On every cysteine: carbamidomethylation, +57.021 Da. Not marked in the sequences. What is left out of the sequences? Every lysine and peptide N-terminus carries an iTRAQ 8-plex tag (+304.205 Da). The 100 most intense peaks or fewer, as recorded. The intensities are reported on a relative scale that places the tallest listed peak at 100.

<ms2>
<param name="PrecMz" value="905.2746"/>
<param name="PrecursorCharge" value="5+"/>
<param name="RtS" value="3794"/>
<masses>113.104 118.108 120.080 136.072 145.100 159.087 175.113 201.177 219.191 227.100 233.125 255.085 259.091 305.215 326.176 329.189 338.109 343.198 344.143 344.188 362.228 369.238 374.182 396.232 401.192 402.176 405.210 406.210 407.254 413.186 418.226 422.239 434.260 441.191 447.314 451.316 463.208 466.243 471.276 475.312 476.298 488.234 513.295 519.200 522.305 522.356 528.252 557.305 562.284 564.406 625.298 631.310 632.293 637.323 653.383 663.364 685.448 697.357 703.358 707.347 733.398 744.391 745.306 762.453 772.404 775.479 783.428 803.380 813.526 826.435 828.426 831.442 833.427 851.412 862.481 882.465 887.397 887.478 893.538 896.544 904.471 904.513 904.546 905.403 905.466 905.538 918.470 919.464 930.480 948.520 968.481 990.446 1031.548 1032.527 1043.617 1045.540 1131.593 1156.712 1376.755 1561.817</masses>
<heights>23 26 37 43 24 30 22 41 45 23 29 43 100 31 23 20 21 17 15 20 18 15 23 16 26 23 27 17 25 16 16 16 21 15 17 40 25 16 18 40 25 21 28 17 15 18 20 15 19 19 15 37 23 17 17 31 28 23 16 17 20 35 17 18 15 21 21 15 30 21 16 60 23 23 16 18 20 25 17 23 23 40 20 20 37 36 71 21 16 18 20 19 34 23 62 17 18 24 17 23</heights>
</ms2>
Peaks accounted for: 918.470 -> y8+, 1043.617 -> b7+, 475.312 -> b2+, 631.310 -> y5+, 744.391 -> y6+, 1031.548 -> y9+, 305.215 -> cleaved tag, 813.526 -> b5+, 685.448 -> b4+, 405.210 -> y3+, 118.108 -> reporter ion, 1156.712 -> b8+, 113.104 -> reporter ion, 896.544 -> b6-H2O+, 362.228 -> b1+, 557.305 -> y10-NH3++
ID: GLPIQTEIASLQSSLEDTDKDSILN[Deamidated]LVLSSLPEETR via the M+1 peak
Match confidence: 50%
Could also be: GLPIQTEIASLQ[Deamidated]SSLEDTDKDSILNLVLSSLPEETR via the M+1 peak, probability 20%; GLPIQTEIASLQ[Deamidated]SSLEDTDKDSILN[Deamidated]LVLSSLPEETR, probability 10%; none of these, probability 20%
Observed mass: 4521.337 Da (M+1 peak)

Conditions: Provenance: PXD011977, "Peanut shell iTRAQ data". Sampled organism(s): Arachis hypogaea. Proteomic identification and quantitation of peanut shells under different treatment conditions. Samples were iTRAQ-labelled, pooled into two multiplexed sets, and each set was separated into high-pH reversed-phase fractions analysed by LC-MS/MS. Sample conditions: run type: fraction series; material: shell; extract: high-pH reversed-phase peptide fraction; itraq channels: mixed treatment conditions. Protein cleavage by trypsin. Instrument for these spectra: TripleTOF 5600.